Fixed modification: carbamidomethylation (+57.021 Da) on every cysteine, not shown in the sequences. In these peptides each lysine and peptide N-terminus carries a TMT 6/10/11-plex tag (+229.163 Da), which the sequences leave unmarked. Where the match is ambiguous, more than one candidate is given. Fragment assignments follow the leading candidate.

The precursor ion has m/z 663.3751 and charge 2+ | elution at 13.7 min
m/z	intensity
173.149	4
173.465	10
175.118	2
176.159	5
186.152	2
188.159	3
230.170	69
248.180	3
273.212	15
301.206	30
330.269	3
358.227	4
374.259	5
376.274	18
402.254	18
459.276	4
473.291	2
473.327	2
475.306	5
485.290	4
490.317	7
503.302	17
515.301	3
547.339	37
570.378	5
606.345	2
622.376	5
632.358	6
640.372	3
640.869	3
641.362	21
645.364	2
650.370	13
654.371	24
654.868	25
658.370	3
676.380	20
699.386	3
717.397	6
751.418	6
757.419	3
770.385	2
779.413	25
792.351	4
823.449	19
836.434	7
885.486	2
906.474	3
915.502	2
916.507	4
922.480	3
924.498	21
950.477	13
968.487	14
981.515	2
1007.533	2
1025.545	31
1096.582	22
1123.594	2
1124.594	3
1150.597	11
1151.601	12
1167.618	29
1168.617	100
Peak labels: 230.170: cleaved tag, 273.212: a1, 301.206: b1, 374.259: a2, 376.274: y1, 402.254: b2, 473.291: y2-NH3, 475.306: a3, 485.290: b3-H2O, 490.317: y2, 503.302: b3, 547.339: y3, 622.376: a4, 632.358: b4-H2O, 650.370: b4, 654.371: precursor-H2O++, 654.868: precursor-NH3++, 658.370: y4-H2O, 676.380: y4, 751.418: a5, 779.413: b5, 823.449: y5, 836.434: b6, 922.480: a7, 924.498: y6, 950.477: b7, 1007.533: y7-H2O, 1025.545: y7
First choice: ATTFEGNK
Conf.: 99%
Other candidates: n/a
Elemental formula: C53[13C]8H98N12[15N]2O18 | Calculated monoisotopic mass: 1324.7393 Da | Error: -2.7 ppm | Matched intensity: 60% | Bonds covered: 7 of 7 | Protein match: 6-phosphogluconate dehydrogenase, decarboxylating (CTHT_0060270, G0SEZ8) | Location: 347-354 | Stretches of unproven order: none

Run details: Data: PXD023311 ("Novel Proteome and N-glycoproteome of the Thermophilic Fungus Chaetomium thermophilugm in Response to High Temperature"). Species: Thermochaetoides thermophila. Recorded for this sample: strain: CGMCC 3.17990; material: mycelium; medium: CCM medium; time: 3 days growth; temperature: 30, 50 and 55 °C mixed in one TMT set; fraction: 1. The proteins had been digested by trypsin. Tandem mass spectra were obtained on Q Exactive Plus by means of HCD fragmentation.